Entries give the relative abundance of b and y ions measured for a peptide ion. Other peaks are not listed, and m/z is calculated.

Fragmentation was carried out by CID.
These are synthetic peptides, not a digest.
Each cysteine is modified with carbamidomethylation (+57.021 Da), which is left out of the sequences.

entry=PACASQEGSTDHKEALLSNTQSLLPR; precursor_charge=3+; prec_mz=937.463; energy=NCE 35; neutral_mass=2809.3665
Product m/z	Height	ion
272.172	8	y2
329.128	3	b3
385.256	15	y3
400.165	8	b4
407.743	2	y7^2
487.197	2	b5
498.340	10	y4
564.822	4	y10^2
585.372	18	y5
615.255	6	b6
621.364	7	y11^2
685.294	10	b13^2
713.430	18	y6
721.404	5	y13^2
744.298	17	b7
749.815	7	b14^2
785.334	41	b15^2
801.320	19	b8
814.478	28	y7
841.876	71	b16^2
853.981	27	y15^2
888.352	8	b9
898.418	97	b17^2
911.495	14	y16^2
928.521	49	y8
941.934	3	b18^2
962.018	2	y17^2
989.399	9	b10
998.955	21	b19^2
1005.534	10	y18^2
1015.553	81	y9
1034.045	40	y19^2
1049.479	5	b20^2
1098.566	12	y20^2
1104.426	18	b11
1113.508	20	b21^2
1128.637	54	y10
1157.024	11	b22^2
1162.596	14	y21^2
1206.112	44	y22^2
1213.566	47	b23^2
1241.485	37	b12
1270.108	100	b24^2
1312.758	18	y12
1318.635	3	b25^2
1321.646	20	y24^2
1357.164	8	y25^2
1369.580	2	b13
1441.801	9	y13
1569.660	2	b15
1682.744	4	b16
1706.955	3	y15

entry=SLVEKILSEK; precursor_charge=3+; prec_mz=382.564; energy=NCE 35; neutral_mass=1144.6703
Product m/z	Height	ion
201.123	13	b2
363.187	3	y3
423.750	6	y7^2
473.284	100	y8^2
476.271	2	y4
529.826	2	y9^2

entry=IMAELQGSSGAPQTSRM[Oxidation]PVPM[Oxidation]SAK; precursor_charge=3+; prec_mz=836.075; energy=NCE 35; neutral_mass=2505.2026
Product m/z	Height	ion
245.132	1	b2
316.169	2	b3
445.212	10	b4
446.717	2	y8^2
549.270	7	y5
558.296	7	b5
568.284	3	y10^2
618.807	3	y11^2
682.837	3	y12^2
686.354	14	b6
731.363	60	y13^2
743.376	5	b7
745.391	2	y7
766.882	13	y14^2
795.392	39	y15^2
807.899	4	b16^2
881.417	3	b17^2
882.424	23	y17^2
892.427	2	y8
910.935	100	y18^2
917.440	4	b9
974.964	65	y19^2
979.477	9	b19^2
1031.506	38	y20^2
1045.498	11	b11
1096.028	16	y21^2
1131.546	44	y22^2
1197.067	2	y23^2

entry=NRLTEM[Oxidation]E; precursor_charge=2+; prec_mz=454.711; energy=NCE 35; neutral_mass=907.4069
Product m/z	Height	ion
148.060	24	y1
271.151	49	b2
295.096	75	y2
381.184	29	b6^2
384.235	41	b3
397.689	96	y6^2
424.138	46	y3
485.283	70	b4
525.186	26	y4
614.326	100	b5
638.270	58	y5
761.361	88	b6
794.371	1	y6

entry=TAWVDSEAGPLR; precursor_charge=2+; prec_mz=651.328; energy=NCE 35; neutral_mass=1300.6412
Product m/z	Height	ion
359.171	21	b3
385.256	15	y3
442.277	37	y4
458.240	13	b4
513.314	21	y5
565.285	100	y10^2
573.267	8	b5
600.804	1	y11^2
642.357	18	y6
729.389	15	y7
789.341	9	b7
844.416	48	y8
860.378	18	b8
917.400	9	b9
943.484	37	y9
1127.537	5	b11
1129.564	10	y10

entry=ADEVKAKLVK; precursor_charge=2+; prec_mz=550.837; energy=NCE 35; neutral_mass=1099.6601
Product m/z	Height	ion
187.071	15	b2
246.181	11	y2
316.114	36	b3
343.750	6	y6^2
359.265	15	y3
371.708	4	b7^2
393.284	26	y7^2
415.182	21	b4
428.250	9	b8^2
457.805	75	y8^2
477.785	13	b9^2
487.360	26	y4
515.319	36	y9^2
543.277	8	b5
558.397	30	y5
614.314	17	b6
686.492	64	y6
742.409	17	b7
785.561	36	y7
855.493	23	b8
914.603	9	y8
954.562	100	b9

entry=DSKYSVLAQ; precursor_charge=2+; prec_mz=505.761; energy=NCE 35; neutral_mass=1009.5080
Product m/z	Height	ion
147.076	12	y1
203.066	3	b2
218.114	34	y2
331.161	46	b3
397.208	3	b7^2
404.732	6	y7^2
430.266	21	y4
432.727	25	b8^2
448.248	8	y8^2
494.225	50	b4
517.298	10	y5
581.257	17	b5
680.325	70	b6
793.409	70	b7
808.456	12	y7
864.446	100	b8

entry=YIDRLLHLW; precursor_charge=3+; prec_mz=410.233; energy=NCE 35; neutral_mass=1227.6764
Product m/z	Height	ion
205.097	21	y1
228.124	1	y3^2
274.645	1	b4^2
277.155	11	b2
318.181	10	y2
331.187	2	b5^2
387.729	6	b6^2
392.182	21	b3
419.258	5	y6^2
455.240	3	y3
456.259	20	b7^2
476.772	100	y7^2
512.801	23	b8^2
533.314	46	y8^2
548.283	1	b4
568.324	2	y4
774.451	2	b6

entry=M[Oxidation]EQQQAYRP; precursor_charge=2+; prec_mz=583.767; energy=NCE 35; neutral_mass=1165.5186
Product m/z	Height	ion
253.640	3	y4^2
272.172	19	y2
277.085	11	b2
435.235	12	y3
506.272	23	y4
510.249	3	y8^2
526.235	100	b8^2
533.202	4	b4
634.331	4	y5
661.261	4	b5
732.298	4	b6
762.389	4	y6
895.361	16	b7
1051.463	5	b8

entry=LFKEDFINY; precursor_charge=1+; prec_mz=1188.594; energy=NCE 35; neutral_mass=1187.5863
Product m/z	Height	ion
389.255	2	b3
518.297	12	b4
633.324	57	b5
780.393	37	b6
800.346	2	y6
893.477	100	b7
928.441	23	y7
1007.520	46	b8
1075.510	3	y8